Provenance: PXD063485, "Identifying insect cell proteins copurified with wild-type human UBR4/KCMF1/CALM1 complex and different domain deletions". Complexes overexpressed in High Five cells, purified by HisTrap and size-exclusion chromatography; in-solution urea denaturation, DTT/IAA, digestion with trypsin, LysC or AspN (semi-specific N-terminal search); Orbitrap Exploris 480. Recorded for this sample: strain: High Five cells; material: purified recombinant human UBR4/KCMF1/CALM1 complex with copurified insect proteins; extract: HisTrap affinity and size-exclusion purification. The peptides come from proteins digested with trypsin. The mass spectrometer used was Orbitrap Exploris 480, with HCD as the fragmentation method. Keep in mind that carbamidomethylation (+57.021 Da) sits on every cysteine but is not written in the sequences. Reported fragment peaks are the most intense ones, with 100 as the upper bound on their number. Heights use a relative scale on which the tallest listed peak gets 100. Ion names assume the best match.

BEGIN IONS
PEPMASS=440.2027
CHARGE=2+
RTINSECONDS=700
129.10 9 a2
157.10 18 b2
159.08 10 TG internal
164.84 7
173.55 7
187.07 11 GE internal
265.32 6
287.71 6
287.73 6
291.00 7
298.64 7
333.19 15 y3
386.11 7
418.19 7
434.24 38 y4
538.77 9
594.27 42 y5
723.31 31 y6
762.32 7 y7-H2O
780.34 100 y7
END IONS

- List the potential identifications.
  VGECTTGR
Reliability: secure

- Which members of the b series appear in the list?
  b2.

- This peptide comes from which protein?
  Proteasomal ubiquitin receptor ADRM1 homolog (LOC113501753, A0A7E5WDM3), residues 85 to 92; it is shared, with other genes numbering 1.

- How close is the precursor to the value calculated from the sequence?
  The mass error is -0.9 ppm, as the calculated m/z is 440.2031.